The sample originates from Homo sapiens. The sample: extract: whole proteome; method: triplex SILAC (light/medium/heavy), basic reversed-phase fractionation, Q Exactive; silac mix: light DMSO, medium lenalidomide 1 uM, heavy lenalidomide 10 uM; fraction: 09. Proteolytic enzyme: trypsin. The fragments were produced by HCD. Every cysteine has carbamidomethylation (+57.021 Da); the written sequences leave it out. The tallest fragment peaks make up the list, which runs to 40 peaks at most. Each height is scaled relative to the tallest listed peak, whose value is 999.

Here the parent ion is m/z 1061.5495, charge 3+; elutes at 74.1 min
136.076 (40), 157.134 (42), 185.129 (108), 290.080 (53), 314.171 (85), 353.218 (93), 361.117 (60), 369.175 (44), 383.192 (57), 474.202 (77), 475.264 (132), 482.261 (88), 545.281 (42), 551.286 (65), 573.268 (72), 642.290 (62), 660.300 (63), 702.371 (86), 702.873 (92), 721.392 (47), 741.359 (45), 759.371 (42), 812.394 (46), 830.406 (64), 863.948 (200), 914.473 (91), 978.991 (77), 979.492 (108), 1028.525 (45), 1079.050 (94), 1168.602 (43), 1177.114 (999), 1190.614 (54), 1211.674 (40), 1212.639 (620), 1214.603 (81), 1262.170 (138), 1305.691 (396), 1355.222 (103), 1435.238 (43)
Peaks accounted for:
- y4, 475.264
- y13 2+, 702.371
- y16 2+ +PPE, 863.948
- y17 2+ +T, 914.473
- y18 2+ +E, 978.991
- y19 2+ +V, 1028.525
- y20 2+ +T, 1079.050
- y22 2+ +PV, 1177.114
- y23 2+ +A, 1212.639
- y24 2+ +V, 1262.170
- y25 2+ +S, 1305.691
- y26 2+ +V, 1355.222
- y27 2+ +C, 1435.238
- b2 +LA, 185.129
- b3 +E, 314.171
- b4 +C, 474.202
- b5 +V, 573.268
- b6 +S, 660.300
- b7 +V, 759.371
- b8 +A, 830.406
- y22-NH3 2+, 1168.602
- b6-H2O, 642.290
- b7-H2O, 741.359
- b8-H2O, 812.394
- a2, 157.134
- EC internal, 290.080
- AEC internal, 361.117
- y13 2+ M+1, 702.873
- y18 2+ M+1, 979.492
Top hit: LAECVSVAPVTVETPPEPGATAFRLDTAQR
Confidence: 90%
Modified residues: only the fixed ones; Elemental formula: C138H224N38O46S; Calculated mass: 3181.6078 Da; Error: +5.9 ppm; Intensity explained: 86%; Source protein: Docking protein 1 (DOK1, Q99704); Protein positions: 67-96; Protein's organism: Homo sapiens; Order taken from the database: L1-A2, P9-V10, P15-E17, P18-D26, T27-R30